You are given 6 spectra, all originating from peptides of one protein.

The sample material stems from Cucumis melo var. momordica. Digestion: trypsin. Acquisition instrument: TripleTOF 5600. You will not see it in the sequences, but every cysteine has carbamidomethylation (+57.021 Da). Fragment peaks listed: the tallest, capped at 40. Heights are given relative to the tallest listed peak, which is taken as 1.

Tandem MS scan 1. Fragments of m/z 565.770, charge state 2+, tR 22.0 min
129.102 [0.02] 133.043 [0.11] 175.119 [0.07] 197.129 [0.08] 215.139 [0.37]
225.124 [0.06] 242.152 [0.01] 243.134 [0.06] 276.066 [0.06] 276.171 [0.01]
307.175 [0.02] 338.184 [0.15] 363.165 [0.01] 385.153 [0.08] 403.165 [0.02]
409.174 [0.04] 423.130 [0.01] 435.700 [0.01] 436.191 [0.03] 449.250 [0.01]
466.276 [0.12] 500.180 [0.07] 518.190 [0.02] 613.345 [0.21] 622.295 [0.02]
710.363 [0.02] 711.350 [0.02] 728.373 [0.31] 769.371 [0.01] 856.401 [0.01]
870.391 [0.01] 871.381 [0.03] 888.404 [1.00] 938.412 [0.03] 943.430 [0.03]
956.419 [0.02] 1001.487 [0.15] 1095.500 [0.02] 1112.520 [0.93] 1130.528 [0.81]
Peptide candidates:
- ELCDFKYR	0.99
What each peak is:
129.102 [0.02](?) 133.043 [0.11](C(cam) immonium) 175.119 [0.07](y1) 197.129 [0.08](?) 215.139 [0.37](a2)
225.124 [0.06](b2-H2O) 242.152 [0.01](?) 243.134 [0.06](b2) 276.066 [0.06](CD internal) 276.171 [0.01](FK internal)
307.175 [0.02](y4 2+) 338.184 [0.15](y2) 363.165 [0.01](?) 385.153 [0.08](b3-H2O) 403.165 [0.02](b3)
409.174 [0.04](?) 423.130 [0.01](CDF internal) 435.700 [0.01](y6-H2O 2+) 436.191 [0.03](y6-NH3 2+) 449.250 [0.01](y3-NH3)
466.276 [0.12](y3) 500.180 [0.07](b4-H2O) 518.190 [0.02](b4) 613.345 [0.21](y4) 622.295 [0.02](?)
710.363 [0.02](y5-H2O) 711.350 [0.02](y5-NH3) 728.373 [0.31](y5) 769.371 [0.01](?) 856.401 [0.01](?)
870.391 [0.01](y6-H2O) 871.381 [0.03](y6-NH3) 888.404 [1.00](y6) 938.412 [0.03](b7-H2O) 943.430 [0.03](?)
956.419 [0.02](b7) 1001.487 [0.15](y7) 1095.500 [0.02](?) 1112.520 [0.93](?) 1130.528 [0.81](parent)

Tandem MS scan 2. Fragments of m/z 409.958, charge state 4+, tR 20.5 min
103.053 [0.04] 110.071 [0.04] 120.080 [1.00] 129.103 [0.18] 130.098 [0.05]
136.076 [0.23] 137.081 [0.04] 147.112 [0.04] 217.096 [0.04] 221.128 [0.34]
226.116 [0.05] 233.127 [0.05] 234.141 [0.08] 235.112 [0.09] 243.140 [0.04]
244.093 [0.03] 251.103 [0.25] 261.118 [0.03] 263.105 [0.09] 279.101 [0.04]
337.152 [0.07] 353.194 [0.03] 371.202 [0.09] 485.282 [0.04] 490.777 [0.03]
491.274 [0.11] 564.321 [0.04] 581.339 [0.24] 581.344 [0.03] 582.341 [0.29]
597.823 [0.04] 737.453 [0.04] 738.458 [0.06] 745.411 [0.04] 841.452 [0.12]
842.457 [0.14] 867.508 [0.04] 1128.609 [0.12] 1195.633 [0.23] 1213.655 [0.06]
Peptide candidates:
- FDYQNKPYPLHSK	0.99
What each peak is:
103.053 [0.04](?) 110.071 [0.04](H immonium) 120.080 [1.00](F immonium) 129.103 [0.18](y1-H2O) 130.098 [0.05](?)
136.076 [0.23](Y immonium) 137.081 [0.04](Y immonium isotope) 147.112 [0.04](y1) 217.096 [0.04](?) 221.128 [0.34](?)
226.116 [0.05](?) 233.127 [0.05](?) 234.141 [0.08](y2) 235.112 [0.09](a2) 243.140 [0.04](?)
244.093 [0.03](?) 251.103 [0.25](?) 261.118 [0.03](?) 263.105 [0.09](b2) 279.101 [0.04](?)
337.152 [0.07](?) 353.194 [0.03](y3-H2O) 371.202 [0.09](y3) 485.282 [0.04](y8 2+) 490.777 [0.03](?)
491.274 [0.11](?) 564.321 [0.04](y5-NH3) 581.339 [0.24](y5) 581.344 [0.03](?) 582.341 [0.29](?)
597.823 [0.04](y10-NH3 2+) 737.453 [0.04](?) 738.458 [0.06](?) 745.411 [0.04](?) 841.452 [0.12](y7)
842.457 [0.14](?) 867.508 [0.04](?) 1128.609 [0.12](?) 1195.633 [0.23](?) 1213.655 [0.06](?)

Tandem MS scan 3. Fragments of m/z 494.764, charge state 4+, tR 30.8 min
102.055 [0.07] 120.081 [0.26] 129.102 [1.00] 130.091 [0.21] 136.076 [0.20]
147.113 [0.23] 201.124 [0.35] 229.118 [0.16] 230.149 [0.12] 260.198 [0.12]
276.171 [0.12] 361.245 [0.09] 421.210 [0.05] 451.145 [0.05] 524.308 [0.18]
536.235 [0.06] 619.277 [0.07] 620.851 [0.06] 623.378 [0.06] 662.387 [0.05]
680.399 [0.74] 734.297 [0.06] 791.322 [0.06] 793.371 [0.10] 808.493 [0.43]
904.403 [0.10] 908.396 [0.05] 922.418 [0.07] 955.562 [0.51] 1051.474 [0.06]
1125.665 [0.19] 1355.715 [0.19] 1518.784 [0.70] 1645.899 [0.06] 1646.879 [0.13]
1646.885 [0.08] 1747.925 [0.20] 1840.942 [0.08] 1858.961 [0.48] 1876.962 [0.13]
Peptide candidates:
- VETKYDDGIFKGVYTLK	0.99
What each peak is:
102.055 [0.07](E immonium) 120.081 [0.26](F immonium) 129.102 [1.00](y1-H2O) 130.091 [0.21](?) 136.076 [0.20](Y immonium)
147.113 [0.23](y1) 201.124 [0.35](a2) 229.118 [0.16](b2) 230.149 [0.12](TK internal) 260.198 [0.12](y2)
276.171 [0.12](FK internal) 361.245 [0.09](y3) 421.210 [0.05](GVYT internal) 451.145 [0.05](YDDG internal) 524.308 [0.18](y4)
536.235 [0.06](?) 619.277 [0.07](?) 620.851 [0.06](y11 2+) 623.378 [0.06](y5) 662.387 [0.05](y6-H2O)
680.399 [0.74](y6) 734.297 [0.06](?) 791.322 [0.06](?) 793.371 [0.10](?) 808.493 [0.43](y7)
904.403 [0.10](?) 908.396 [0.05](b8) 922.418 [0.07](?) 955.562 [0.51](y8) 1051.474 [0.06](?)
1125.665 [0.19](y10) 1355.715 [0.19](y12) 1518.784 [0.70](y13) 1645.899 [0.06](?) 1646.879 [0.13](y14)
1646.885 [0.08](?) 1747.925 [0.20](y15) 1840.942 [0.08](?) 1858.961 [0.48](y16-H2O) 1876.962 [0.13](y16)

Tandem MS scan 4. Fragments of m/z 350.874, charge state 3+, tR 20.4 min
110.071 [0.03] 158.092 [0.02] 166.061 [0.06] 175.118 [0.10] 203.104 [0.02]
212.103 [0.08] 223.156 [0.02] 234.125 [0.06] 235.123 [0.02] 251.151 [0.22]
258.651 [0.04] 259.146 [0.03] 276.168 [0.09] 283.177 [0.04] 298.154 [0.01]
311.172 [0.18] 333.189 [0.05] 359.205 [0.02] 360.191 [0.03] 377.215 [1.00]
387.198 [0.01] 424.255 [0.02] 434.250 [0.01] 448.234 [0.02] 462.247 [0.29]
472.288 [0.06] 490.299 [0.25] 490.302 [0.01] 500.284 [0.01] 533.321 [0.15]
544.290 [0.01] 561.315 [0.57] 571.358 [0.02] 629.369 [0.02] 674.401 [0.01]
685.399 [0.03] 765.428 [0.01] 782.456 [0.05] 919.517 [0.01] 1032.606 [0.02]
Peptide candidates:
- IHPNVLTTR	0.99
What each peak is:
110.071 [0.03](H immonium) 158.092 [0.02](y1-NH3) 166.061 [0.06](?) 175.118 [0.10](y1) 203.104 [0.02](TT internal)
212.103 [0.08](PN internal) 223.156 [0.02](a2) 234.125 [0.06](?) 235.123 [0.02](?) 251.151 [0.22](b2)
258.651 [0.04](?) 259.146 [0.03](?) 276.168 [0.09](y2) 283.177 [0.04](?) 298.154 [0.01](?)
311.172 [0.18](PNV internal) 333.189 [0.05](?) 359.205 [0.02](y3-H2O) 360.191 [0.03](y3-NH3) 377.215 [1.00](y3)
387.198 [0.01](?) 424.255 [0.02](PNVL internal) 434.250 [0.01](a4) 448.234 [0.02](HPNV internal) 462.247 [0.29](b4)
472.288 [0.06](y4-H2O) 490.299 [0.25](y4) 490.302 [0.01](?) 500.284 [0.01](?) 533.321 [0.15](a5)
544.290 [0.01](b5-NH3) 561.315 [0.57](b5) 571.358 [0.02](y5-H2O) 629.369 [0.02](?) 674.401 [0.01](b6)
685.399 [0.03](y6-H2O) 765.428 [0.01](?) 782.456 [0.05](y7-H2O) 919.517 [0.01](y8-H2O) 1032.606 [0.02](?)

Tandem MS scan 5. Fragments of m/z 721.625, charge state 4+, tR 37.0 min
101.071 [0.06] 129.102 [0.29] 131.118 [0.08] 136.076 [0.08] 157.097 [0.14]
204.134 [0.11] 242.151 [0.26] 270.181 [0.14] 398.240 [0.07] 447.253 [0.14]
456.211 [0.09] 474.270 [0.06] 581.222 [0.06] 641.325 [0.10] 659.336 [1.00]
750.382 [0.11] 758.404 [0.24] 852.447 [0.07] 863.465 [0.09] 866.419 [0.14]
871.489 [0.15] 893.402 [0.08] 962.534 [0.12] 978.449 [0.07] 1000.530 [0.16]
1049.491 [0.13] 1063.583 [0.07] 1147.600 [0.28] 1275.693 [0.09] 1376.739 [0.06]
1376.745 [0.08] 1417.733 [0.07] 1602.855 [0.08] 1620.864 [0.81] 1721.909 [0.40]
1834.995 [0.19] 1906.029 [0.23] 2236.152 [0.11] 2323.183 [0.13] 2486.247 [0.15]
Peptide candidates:
- GVLQYSSDQALTPFTKFEIVPDKDGK	0.99
What each peak is:
101.071 [0.06](Q immonium) 129.102 [0.29](a2) 131.118 [0.08](?) 136.076 [0.08](Y immonium) 157.097 [0.14](b2)
204.134 [0.11](y2) 242.151 [0.26](LQ internal) 270.181 [0.14](b3) 398.240 [0.07](b4) 447.253 [0.14](y4)
456.211 [0.09](PDKD internal) 474.270 [0.06](PFTK internal) 581.222 [0.06](?) 641.325 [0.10](y6-H2O) 659.336 [1.00](y6)
750.382 [0.11](PFTKFE internal) 758.404 [0.24](y7) 852.447 [0.07](y15-H2O 2+) 863.465 [0.09](?) 866.419 [0.14](?)
871.489 [0.15](y8) 893.402 [0.08](?) 962.534 [0.12](?) 978.449 [0.07](b9) 1000.530 [0.16](y9)
1049.491 [0.13](b10) 1063.583 [0.07](?) 1147.600 [0.28](y10) 1275.693 [0.09](y11) 1376.739 [0.06](?)
1376.745 [0.08](y12) 1417.733 [0.07](?) 1602.855 [0.08](y14-H2O) 1620.864 [0.81](y14) 1721.909 [0.40](y15)
1834.995 [0.19](y16) 1906.029 [0.23](y17) 2236.152 [0.11](y20) 2323.183 [0.13](y21) 2486.247 [0.15](y22)

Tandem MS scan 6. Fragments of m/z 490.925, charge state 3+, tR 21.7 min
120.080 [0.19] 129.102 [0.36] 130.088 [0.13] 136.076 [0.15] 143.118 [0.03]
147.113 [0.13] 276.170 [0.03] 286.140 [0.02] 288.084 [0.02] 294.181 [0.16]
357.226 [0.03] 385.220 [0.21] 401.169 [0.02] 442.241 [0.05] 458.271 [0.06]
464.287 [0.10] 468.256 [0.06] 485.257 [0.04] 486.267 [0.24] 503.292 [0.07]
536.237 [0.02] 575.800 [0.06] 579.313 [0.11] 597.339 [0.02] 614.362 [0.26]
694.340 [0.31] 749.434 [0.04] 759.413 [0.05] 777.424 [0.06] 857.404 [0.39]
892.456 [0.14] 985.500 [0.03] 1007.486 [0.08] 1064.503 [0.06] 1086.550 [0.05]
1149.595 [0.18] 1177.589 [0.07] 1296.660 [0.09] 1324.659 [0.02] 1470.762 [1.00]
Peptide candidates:
- RVETKYDDGIFK	0.99
What each peak is:
120.080 [0.19](b2-NH3 2+) 129.102 [0.36](y1-H2O) 130.088 [0.13](y1-NH3) 136.076 [0.15](Y immonium) 143.118 [0.03](?)
147.113 [0.13](y1) 276.170 [0.03](y2-H2O) 286.140 [0.02](DGI internal) 288.084 [0.02](DDG internal) 294.181 [0.16](y2)
357.226 [0.03](a3) 385.220 [0.21](b3) 401.169 [0.02](DDGI internal) 442.241 [0.05](?) 458.271 [0.06](a4)
464.287 [0.10](y4) 468.256 [0.06](b4-H2O) 485.257 [0.04](?) 486.267 [0.24](b4) 503.292 [0.07](?)
536.237 [0.02](?) 575.800 [0.06](?) 579.313 [0.11](y5) 597.339 [0.02](b5-NH3) 614.362 [0.26](b5)
694.340 [0.31](y6) 749.434 [0.04](a6) 759.413 [0.05](b6-H2O) 777.424 [0.06](b6) 857.404 [0.39](y7)
892.456 [0.14](b7) 985.500 [0.03](y8) 1007.486 [0.08](b8) 1064.503 [0.06](b9) 1086.550 [0.05](y9)
1149.595 [0.18](a10) 1177.589 [0.07](b10) 1296.660 [0.09](y11-H2O) 1324.659 [0.02](b11) 1470.762 [1.00](parent)

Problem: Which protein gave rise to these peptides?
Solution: Agglutinin domain-containing protein (E5676_scaffold266G001170, A0A5A7TF97).

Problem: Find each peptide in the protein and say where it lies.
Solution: GVLQYSSDQALTPFTKFEIVPDKDGK (29-54), IHPNVLTTR (126-134), ELCDFKYR (296-303), RVETKYDDGIFK (436-447), VETKYDDGIFKGVYTLK (437-453), FDYQNKPYPLHSK (454-466).

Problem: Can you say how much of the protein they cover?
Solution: 74/466 residues (16%).